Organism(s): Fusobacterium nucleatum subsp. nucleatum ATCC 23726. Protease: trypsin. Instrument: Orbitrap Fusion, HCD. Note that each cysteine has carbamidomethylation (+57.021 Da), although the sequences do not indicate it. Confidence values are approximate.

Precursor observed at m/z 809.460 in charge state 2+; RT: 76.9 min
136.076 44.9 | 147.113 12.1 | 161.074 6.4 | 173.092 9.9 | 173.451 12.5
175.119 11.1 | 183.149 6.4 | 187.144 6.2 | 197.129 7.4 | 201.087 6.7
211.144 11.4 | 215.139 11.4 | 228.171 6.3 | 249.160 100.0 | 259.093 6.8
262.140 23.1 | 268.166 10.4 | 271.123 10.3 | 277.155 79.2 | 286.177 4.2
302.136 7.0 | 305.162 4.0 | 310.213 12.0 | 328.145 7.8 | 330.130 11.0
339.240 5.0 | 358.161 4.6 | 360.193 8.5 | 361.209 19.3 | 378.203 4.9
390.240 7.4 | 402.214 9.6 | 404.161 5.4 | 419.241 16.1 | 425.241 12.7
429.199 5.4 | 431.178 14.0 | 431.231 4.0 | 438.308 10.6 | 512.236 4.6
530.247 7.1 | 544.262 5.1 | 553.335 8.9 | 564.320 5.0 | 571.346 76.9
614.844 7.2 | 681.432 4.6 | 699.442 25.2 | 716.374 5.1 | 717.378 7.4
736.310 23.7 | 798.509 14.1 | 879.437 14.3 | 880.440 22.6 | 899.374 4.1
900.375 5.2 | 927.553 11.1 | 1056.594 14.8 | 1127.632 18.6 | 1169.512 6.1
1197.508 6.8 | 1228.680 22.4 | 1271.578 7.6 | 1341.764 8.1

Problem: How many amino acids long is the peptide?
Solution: Peptide length = 14 residues.

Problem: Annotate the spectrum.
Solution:
| m/z | ion |
|---|---|
| 136.076 | imm(Y) |
| 147.113 | y1 |
| 173.092 | internal TA |
| 183.149 | internal PI-CO |
| 187.144 | internal LT-CO |
| 197.129 | internal LT-H2O |
| 201.087 | internal AE |
| 211.144 | internal PI |
| 215.139 | internal LT |
| 228.171 | internal VK |
| 249.160 | a2 |
| 259.093 | internal EE |
| 262.140 | y2 |
| 268.166 | internal LTA-H2O |
| 277.155 | b2 |
| 286.177 | internal LTA |
| 302.136 | internal TAE |
| 310.213 | internal PIV |
| 330.130 | internal AEE |
| 339.240 | internal KPI |
| 358.161 | internal EEV |
| 360.193 | internal YLT-H2O |
| 361.209 | y3 |
| 378.203 | internal YLT |
| 390.240 | b3 |
| 425.241 | internal PIVD |
| 429.199 | internal AEEV |
| 431.178 | internal TAEE |
| 438.308 | internal VKPI |
| 553.335 | y5-H2O |
| 564.320 | y10^2 |
| 571.346 | y5 |
| 614.844 | y11^2 |
| 681.432 | y6-H2O |
| 699.442 | y6 |
| 798.509 | y7 |
| 927.553 | y8 |
| 1056.594 | y9 |
| 1127.632 | y10 |
| 1228.680 | y11 |
| 1341.764 | y12 |

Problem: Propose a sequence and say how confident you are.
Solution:
  LYLTAEEVKPIVDK, probability 0.99

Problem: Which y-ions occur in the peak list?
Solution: y1, y2, y3, y5, y6, y7, y8, y9, y10, y11 and y12.